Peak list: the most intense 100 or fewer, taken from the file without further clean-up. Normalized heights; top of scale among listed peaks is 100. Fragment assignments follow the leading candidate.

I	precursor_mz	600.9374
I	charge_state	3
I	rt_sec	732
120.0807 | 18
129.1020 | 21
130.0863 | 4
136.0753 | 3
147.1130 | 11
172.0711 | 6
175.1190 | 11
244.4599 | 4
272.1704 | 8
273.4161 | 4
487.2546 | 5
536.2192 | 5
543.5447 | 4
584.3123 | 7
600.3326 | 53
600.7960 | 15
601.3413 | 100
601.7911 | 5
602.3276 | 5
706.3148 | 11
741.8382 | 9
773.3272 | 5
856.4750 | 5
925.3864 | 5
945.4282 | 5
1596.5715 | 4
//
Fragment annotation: 175.12 (y1 +R), 487.25 (y4 +PSQ), 945.43 (y9), 741.84 (y14++), 172.07 (b2 +NG), 706.31 (b14++), 120.08 (immonium F)
Leading candidate: NGFASQNHGGTENPSQR (confidence 90%)
Elemental formula: C72H109N27O28 | Matched intensity: 19% | Source protein: La-related protein 1C (LARP1C, Q94K80) | Protein's organism: Arabidopsis thaliana | Observed mass: 1799.790 Da | Order not fixed by the main ion series: N1-G2, A4-H8, G9-N13, S15-Q16

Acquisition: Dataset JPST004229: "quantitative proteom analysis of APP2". The biological material was derived from Arabidopsis thaliana. Peptides were generated by digestion with trypsin. Instrument: Orbitrap Exploris 480, HCD.